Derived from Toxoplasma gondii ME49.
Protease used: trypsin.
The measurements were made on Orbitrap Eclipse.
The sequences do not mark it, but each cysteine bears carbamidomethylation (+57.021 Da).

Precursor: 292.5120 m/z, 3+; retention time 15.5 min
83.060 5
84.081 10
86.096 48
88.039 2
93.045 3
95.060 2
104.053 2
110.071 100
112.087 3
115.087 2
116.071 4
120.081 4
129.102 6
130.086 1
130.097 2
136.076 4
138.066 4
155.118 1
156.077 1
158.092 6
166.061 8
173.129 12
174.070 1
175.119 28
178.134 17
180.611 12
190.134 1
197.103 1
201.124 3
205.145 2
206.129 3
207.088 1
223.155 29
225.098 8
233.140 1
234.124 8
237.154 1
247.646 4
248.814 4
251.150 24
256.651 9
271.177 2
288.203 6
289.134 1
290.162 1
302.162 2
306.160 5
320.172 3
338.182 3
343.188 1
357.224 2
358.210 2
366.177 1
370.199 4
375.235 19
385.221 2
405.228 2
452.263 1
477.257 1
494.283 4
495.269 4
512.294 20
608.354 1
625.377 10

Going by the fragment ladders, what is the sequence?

Charge 3+ and m/z 292.5120 put the neutral mass of the precursor at 874.514 Da.

Reading from the C-terminal end, the y series starts at water plus a proton (19.018):
y1 175.119: +156.101 = R
y2 288.203: +113.084 = L/I
y3 375.235: +87.032 = S
y4 512.294: +137.059 = H
y5 625.377: +113.083 = L/I
Last y -> MH+ (whole peptide): 250.14 = a gap (could be H + L/I, in either order)

These singly charged ions give only part of the sequence: [gap 250.14]LHSLR. Each L may be isoleucine.

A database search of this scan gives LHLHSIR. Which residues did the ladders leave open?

Gap 250.14 -> LH (250.143)
Its calculated mass is 874.514 Da, and the precursor gives 874.514.

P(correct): 99%
Peak annotations: y(1) (175.119) | y(2) (288.203) | y(3) (375.235) | y(4) (512.294) | y(4)^2 (256.651) | y(5) (625.377) | b(2) (251.150) | y(1)-17 (158.092) | y(2)-17 (271.177) | y(3)-18 (357.224) | y(3)-17 (358.210) | y(4)-18 (494.283) | y(4)-17 (495.269) | y(4)-18^2 (247.646) | y(5)-17 (608.354) | b(2)-18 (233.140) | a(2) (223.155) | internal SI-28 (173.129) | internal HS-28 (197.103) | internal SI (201.124) | internal HS-18 (207.088) | internal HS (225.098) | internal LHS-18 (320.172) | internal LHS (338.182) | L/I immonium (86.096) | H immonium (110.071) | R-17 immonium (112.087)